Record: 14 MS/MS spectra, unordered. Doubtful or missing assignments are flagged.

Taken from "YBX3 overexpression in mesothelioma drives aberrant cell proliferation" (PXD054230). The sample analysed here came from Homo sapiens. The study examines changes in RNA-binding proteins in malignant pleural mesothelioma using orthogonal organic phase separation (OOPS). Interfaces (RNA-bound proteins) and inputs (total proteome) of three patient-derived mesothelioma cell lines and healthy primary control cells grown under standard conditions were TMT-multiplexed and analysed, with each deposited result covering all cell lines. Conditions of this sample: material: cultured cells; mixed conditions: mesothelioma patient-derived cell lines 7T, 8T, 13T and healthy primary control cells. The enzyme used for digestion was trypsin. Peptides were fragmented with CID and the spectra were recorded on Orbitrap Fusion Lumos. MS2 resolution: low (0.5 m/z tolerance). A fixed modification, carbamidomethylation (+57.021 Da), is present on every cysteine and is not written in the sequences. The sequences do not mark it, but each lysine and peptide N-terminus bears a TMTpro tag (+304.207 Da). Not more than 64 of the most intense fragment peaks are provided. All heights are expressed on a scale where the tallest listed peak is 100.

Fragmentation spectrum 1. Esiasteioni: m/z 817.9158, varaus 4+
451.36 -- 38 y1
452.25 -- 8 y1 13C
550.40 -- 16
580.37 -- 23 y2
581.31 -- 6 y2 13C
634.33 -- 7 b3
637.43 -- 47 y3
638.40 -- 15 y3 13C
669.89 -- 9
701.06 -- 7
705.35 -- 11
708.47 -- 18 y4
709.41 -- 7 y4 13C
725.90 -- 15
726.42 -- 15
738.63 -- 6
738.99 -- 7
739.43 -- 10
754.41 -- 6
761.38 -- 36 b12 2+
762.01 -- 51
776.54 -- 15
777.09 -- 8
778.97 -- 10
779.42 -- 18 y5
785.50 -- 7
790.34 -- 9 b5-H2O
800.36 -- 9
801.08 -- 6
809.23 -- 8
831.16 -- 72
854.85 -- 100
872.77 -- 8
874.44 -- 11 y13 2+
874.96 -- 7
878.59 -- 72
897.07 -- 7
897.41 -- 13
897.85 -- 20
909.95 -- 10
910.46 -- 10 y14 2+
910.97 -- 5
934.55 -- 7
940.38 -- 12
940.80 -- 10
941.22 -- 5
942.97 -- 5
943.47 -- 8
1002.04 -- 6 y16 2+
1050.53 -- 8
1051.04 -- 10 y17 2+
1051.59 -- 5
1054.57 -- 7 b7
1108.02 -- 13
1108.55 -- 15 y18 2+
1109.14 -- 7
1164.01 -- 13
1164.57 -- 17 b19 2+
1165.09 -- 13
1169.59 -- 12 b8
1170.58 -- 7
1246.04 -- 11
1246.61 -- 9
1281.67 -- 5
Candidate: DDVSSFVDPALALQDAQDLYAAGEK, carrying a sodium ion in place of a proton (+21.982 Da) at an undetermined site
Confidence: 90%
Close rivals: nothing close

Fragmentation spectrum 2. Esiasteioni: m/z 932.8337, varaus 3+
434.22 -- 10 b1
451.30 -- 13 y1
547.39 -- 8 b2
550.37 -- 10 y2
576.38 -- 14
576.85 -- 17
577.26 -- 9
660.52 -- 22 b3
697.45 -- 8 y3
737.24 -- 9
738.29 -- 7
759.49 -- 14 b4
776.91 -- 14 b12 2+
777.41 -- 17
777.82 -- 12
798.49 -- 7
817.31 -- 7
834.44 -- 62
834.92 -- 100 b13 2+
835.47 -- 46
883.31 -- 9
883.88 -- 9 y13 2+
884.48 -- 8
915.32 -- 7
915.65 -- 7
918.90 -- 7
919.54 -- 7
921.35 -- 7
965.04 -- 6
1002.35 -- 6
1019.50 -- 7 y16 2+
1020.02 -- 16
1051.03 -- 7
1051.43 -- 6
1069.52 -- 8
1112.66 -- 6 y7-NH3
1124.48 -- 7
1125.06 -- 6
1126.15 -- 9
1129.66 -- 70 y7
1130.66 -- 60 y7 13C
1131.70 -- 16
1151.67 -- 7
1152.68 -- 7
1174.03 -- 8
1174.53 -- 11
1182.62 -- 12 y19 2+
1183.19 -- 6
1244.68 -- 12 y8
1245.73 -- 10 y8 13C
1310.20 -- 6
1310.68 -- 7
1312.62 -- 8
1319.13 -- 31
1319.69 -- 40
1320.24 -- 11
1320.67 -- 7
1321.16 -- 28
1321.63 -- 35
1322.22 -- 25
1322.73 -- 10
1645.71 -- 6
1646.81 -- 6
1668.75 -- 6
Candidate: EILVGDVGQTVDDPYATFVK and a sodium ion in place of a proton (+21.982 Da), position not fixed by the fragments
Confidence: 90%
Close rivals: nothing close

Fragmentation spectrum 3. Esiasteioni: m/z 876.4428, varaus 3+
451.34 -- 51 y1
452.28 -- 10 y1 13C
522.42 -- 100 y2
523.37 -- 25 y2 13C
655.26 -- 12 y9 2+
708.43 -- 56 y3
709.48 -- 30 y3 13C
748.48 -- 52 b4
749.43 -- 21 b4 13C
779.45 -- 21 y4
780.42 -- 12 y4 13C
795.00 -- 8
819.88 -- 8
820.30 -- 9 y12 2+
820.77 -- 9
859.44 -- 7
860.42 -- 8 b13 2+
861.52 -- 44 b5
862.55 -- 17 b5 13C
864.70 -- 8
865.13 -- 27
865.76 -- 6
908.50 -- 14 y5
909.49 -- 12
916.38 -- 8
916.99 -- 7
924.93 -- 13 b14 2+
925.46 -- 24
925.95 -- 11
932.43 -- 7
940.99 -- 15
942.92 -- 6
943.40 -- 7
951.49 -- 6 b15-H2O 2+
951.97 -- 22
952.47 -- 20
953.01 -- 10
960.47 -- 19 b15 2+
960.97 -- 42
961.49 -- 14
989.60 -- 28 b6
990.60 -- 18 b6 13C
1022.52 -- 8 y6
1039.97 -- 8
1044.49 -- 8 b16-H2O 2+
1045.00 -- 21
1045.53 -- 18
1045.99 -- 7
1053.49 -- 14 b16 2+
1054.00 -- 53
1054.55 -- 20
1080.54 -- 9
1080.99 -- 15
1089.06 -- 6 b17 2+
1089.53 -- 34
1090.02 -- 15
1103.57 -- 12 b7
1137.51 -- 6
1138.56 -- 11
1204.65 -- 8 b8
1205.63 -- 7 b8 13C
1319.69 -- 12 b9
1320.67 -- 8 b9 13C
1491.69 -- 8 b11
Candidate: DQTVIQNTDGN(+0.98)NNEAWAK
Confidence: 45%
Close rivals: DQTVIQNTDGNN(+0.98)NEAWAK, probability 40%; DQTVIQNTDGNNN(+0.98)EAWAK, probability 5%

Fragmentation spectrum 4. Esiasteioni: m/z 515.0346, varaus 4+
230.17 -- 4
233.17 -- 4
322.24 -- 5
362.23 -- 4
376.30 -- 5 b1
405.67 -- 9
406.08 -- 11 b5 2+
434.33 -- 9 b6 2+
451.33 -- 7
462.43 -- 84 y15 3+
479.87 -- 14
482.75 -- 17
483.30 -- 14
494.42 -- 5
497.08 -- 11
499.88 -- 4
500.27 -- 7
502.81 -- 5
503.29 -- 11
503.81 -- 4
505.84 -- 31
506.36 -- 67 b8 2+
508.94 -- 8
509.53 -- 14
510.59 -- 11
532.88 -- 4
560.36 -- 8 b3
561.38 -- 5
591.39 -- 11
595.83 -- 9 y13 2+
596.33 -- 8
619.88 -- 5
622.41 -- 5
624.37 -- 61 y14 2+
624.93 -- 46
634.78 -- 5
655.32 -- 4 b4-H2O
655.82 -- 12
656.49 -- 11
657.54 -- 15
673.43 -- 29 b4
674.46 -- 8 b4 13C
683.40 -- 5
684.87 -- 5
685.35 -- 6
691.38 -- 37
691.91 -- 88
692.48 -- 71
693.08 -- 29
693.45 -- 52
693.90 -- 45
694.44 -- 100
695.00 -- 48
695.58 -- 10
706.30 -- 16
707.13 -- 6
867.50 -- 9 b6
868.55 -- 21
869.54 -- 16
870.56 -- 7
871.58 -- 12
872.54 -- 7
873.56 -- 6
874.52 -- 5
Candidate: APSIHGGSGGR(+14.02)GVSVSSAR
Confidence: 60%
Close rivals: APSIHGGSGGRGVSVSSAR(+14.02), probability 25%

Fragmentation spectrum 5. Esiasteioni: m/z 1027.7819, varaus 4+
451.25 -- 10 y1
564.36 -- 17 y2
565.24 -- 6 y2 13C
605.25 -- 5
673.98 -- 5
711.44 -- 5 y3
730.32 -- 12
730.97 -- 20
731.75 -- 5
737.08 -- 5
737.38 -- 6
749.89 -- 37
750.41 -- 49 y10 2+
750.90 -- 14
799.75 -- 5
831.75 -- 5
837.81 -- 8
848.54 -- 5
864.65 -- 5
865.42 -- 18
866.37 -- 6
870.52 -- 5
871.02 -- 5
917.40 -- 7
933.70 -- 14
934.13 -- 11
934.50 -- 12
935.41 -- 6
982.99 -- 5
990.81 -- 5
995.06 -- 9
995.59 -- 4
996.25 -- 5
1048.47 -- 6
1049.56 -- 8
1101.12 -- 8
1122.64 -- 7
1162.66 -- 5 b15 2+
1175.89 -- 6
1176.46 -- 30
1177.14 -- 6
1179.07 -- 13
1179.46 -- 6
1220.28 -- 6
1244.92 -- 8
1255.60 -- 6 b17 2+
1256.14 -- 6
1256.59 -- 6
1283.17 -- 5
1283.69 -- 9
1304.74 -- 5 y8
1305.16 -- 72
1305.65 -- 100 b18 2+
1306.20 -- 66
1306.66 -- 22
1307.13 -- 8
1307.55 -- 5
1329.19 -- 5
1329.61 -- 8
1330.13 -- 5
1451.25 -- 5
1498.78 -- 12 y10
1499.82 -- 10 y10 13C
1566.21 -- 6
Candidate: DPPANLFEDMDLNKDGEVPPEEFSTFIK at M+1
Confidence: 90%
Close rivals: nothing close
Calculated mass: 4106.1016 Da | Order not fixed by the main ion series: D1-D15, G16-E17, E21-T25

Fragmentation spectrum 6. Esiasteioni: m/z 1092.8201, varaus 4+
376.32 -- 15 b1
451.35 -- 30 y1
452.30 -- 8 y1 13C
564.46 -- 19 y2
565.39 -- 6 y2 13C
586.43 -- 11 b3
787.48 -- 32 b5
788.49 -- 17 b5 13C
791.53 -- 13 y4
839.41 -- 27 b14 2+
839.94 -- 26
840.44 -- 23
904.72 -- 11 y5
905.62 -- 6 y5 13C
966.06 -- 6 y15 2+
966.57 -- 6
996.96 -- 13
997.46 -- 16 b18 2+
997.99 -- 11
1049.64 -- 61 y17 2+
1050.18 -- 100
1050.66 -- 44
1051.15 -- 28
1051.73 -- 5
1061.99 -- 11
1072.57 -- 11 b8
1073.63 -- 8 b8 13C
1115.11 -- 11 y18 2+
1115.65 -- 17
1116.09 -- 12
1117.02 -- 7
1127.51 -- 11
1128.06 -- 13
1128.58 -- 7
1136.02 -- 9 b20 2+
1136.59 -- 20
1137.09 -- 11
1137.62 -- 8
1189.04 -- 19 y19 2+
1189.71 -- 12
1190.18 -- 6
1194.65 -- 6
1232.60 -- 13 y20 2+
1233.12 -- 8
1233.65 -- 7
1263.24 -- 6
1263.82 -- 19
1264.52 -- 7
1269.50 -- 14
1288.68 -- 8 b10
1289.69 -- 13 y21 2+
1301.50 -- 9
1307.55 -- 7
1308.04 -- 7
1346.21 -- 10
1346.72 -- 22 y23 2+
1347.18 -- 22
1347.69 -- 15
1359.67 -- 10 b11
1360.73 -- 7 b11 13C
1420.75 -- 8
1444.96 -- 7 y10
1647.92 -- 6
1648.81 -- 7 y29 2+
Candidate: APISNPGMSEAGNFGGNSFMPAN(+0.98)GLTVAQNQVLNLIK
Confidence: 80%
Close rivals: APISNPGMSEAGNFGGNSFMPANGLTVAQN(+0.98)QVLNLIK, probability 5%

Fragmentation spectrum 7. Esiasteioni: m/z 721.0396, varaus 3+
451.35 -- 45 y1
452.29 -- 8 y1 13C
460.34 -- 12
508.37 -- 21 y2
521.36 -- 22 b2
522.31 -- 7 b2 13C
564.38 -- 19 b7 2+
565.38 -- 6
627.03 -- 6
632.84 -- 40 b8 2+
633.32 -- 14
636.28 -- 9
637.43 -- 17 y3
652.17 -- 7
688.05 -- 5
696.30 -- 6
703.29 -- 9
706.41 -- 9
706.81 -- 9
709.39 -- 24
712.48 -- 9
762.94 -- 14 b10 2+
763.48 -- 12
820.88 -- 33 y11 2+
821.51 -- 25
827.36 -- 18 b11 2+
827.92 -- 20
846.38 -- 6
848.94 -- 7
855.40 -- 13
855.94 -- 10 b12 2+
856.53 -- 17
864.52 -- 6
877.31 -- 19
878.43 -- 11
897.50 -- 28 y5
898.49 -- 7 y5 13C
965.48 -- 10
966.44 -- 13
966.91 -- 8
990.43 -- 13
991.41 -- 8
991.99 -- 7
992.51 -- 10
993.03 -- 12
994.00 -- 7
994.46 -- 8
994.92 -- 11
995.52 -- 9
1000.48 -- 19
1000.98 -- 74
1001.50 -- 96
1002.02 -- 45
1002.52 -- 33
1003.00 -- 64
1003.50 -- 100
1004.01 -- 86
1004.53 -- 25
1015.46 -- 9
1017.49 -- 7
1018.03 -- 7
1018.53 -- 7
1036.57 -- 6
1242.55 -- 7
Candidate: TDMFQTVDLFEGK plus a sodium ion in place of a proton (+21.982 Da), site not determined
Confidence: 40%
Close rivals: nothing close

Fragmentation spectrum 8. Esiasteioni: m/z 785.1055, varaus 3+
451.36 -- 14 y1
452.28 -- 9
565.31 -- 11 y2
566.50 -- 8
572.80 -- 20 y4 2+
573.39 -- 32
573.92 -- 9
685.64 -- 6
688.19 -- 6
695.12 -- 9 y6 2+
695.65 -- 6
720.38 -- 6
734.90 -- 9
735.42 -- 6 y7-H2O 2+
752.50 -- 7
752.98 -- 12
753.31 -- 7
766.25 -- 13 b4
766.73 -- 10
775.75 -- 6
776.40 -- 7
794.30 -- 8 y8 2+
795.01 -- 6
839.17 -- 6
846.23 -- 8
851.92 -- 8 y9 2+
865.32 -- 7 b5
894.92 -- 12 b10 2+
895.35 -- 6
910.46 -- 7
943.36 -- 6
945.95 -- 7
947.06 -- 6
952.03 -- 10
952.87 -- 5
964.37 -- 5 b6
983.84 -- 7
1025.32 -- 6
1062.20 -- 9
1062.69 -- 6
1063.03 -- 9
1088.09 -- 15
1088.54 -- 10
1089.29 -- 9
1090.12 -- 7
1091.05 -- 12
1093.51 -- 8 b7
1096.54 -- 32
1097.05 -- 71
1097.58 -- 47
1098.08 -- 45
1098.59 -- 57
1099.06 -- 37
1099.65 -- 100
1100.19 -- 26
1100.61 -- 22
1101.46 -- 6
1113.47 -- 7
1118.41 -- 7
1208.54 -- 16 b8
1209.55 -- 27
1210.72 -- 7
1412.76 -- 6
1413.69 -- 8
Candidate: SMQDVVEDFKNK at M+1
Confidence: 85%
Close rivals: nothing close
Calculated mass: 2351.2977 Da | Order not fixed by the main ion series: S1-Q3, F9-K10

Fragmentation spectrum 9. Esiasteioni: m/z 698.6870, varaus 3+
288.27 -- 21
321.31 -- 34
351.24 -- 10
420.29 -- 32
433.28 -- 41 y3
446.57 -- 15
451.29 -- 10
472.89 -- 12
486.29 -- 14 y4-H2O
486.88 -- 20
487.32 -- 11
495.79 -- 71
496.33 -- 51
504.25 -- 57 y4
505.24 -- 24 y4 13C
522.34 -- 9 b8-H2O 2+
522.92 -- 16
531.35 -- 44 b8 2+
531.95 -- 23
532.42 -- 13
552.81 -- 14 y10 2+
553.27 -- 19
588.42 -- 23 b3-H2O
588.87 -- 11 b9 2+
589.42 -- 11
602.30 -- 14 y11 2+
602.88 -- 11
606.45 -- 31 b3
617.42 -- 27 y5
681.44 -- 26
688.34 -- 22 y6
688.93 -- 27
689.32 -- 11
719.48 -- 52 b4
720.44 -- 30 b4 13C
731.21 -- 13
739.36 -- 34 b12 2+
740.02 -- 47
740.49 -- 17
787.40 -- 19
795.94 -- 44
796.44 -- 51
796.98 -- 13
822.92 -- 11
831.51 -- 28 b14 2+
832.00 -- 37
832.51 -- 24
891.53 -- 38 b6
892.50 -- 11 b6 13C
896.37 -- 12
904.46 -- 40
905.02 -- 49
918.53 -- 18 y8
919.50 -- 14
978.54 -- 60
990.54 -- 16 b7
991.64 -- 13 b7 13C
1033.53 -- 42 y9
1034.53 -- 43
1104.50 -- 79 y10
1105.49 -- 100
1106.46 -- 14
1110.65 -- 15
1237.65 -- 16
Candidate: SLTIN(+0.98)GVADDDALAEER
Confidence: 90%
Close rivals: nothing close
Calculated mass: 2093.0449 Da | Order not fixed by the main ion series: S1-T3, N5-G6, E15-R17

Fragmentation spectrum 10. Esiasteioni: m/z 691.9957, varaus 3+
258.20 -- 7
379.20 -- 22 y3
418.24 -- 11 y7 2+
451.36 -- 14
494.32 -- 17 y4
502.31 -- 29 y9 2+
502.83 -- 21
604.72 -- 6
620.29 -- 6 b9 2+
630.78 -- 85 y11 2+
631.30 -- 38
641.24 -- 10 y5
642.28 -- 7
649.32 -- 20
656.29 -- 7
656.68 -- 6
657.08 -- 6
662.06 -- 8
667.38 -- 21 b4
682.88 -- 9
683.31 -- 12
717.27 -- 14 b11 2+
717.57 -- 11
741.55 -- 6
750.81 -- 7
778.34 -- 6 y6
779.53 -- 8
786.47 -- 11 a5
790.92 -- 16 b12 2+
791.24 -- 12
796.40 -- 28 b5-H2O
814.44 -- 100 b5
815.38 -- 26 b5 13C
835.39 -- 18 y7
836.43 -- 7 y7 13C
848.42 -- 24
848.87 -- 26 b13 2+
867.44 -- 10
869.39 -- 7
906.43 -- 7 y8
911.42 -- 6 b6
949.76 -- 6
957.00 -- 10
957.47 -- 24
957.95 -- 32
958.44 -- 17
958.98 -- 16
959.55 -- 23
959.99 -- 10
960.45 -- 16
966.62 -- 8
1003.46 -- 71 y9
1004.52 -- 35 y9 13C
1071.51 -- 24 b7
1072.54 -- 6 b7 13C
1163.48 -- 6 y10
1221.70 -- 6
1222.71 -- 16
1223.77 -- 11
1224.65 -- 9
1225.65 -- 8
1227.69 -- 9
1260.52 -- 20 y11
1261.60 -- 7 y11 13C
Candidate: STSSFPCPAGHFN(+0.98)GFR
Confidence: 90%
Close rivals: nothing close
Calculated mass: 2072.9699 Da | Order not fixed by the main ion series: S1-S4, G14-R16

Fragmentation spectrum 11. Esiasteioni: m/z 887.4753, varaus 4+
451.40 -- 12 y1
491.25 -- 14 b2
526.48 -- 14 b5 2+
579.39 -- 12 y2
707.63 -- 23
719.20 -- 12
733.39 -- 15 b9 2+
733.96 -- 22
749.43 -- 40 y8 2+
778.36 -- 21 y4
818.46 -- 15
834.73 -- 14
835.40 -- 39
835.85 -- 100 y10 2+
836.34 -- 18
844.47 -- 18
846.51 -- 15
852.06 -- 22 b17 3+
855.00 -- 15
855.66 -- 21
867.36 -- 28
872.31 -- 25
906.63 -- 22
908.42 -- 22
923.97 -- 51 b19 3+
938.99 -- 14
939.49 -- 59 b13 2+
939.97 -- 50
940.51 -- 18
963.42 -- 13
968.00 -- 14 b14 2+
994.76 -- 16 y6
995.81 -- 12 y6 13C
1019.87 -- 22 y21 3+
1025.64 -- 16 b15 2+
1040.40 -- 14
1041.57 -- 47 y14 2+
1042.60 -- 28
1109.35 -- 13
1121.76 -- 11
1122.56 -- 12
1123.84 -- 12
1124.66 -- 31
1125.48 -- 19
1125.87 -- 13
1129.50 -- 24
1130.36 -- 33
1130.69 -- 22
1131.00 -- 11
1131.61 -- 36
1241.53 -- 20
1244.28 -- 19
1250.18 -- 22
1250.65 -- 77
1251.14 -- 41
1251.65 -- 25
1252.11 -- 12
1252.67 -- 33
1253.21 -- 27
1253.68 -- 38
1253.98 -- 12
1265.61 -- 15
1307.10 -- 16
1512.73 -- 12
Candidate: ADAGKEGNNPAEN(+0.98)GDAKTDQAQK
Confidence: 95%
Close rivals: nothing close
Calculated mass: 3545.8704 Da | Order not fixed by the main ion series: A1-D2, A3-K5, E6-N9, P10-N13, A16-K17, T18-D19, Q20-A21

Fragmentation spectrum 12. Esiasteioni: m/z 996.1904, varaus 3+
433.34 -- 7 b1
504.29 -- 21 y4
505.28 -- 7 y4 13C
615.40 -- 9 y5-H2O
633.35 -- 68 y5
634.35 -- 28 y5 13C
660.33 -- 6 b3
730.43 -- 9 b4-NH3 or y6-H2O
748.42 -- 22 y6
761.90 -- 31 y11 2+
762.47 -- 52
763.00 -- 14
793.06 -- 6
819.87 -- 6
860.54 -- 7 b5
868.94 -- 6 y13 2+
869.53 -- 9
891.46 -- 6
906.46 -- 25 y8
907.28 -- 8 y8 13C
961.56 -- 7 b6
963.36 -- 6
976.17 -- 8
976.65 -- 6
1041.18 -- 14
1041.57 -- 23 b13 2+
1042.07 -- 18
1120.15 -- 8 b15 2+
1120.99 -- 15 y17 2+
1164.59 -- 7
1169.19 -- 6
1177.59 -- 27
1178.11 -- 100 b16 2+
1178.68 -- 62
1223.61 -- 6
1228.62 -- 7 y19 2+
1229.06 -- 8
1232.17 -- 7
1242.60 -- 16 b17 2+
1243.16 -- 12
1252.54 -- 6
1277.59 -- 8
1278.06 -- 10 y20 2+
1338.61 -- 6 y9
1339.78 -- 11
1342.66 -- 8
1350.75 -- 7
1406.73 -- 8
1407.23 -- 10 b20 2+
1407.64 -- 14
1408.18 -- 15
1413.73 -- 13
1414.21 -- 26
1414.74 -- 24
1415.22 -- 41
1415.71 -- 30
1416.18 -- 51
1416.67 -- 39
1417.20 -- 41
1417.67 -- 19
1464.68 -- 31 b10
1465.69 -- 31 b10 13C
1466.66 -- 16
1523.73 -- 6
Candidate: QVQSLTCEVDALKGTN(+0.98)ESLER
Confidence: 99%
Close rivals: nothing close
Calculated mass: 2985.5574 Da | Order not fixed by the main ion series: C7-E8, V9-D10, A11-L12, G14-T15, S18-E20

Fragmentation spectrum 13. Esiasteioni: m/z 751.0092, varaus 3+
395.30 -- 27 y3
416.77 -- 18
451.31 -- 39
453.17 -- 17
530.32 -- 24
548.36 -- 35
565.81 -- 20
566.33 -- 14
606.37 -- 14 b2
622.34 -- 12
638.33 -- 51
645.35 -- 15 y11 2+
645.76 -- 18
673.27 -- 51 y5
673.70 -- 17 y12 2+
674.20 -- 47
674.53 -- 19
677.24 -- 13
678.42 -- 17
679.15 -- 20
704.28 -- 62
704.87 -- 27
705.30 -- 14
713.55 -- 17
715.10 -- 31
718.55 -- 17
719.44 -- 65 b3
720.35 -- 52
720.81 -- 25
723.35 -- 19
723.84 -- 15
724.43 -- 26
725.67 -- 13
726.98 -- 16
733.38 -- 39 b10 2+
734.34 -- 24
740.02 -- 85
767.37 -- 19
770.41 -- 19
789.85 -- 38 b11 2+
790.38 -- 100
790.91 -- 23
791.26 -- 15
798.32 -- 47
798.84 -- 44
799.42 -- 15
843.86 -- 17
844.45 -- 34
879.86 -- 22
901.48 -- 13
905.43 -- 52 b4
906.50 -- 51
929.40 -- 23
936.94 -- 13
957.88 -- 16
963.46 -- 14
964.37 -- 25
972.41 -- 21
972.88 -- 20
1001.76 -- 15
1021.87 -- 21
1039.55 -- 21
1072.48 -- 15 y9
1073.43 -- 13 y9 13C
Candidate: DWLWGGCGDNIDYGYR
Confidence: 75%
Close rivals: DWLWGGCGDNVEYGYR, probability 10%

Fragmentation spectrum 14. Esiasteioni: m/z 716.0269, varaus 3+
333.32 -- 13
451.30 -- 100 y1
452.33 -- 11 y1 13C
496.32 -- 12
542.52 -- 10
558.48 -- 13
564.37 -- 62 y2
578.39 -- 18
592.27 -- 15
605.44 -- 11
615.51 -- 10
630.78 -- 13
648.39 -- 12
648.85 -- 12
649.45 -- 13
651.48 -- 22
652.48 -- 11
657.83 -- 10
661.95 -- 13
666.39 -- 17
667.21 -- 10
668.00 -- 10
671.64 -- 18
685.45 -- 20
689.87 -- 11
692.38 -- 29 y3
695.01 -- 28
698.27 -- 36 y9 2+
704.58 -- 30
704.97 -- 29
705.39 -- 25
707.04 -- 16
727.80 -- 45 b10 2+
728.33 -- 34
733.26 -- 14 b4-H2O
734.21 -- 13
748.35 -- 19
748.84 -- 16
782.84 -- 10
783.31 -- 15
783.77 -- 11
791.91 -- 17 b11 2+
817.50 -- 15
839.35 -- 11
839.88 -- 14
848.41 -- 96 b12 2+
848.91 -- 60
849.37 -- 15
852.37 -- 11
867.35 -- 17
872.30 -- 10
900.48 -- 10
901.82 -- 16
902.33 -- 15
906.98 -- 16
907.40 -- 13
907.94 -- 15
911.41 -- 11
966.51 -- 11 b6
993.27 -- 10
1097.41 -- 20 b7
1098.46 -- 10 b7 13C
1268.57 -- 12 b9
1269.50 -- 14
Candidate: SN(+0.98)EDQSMGNWQIK
Confidence: 85%
Close rivals: SNEDQ(+0.98)SMGNWQIK, probability 5%
Calculated mass: 2145.0658 Da | Order not fixed by the main ion series: S1-D4, Q5-S6, G8-N9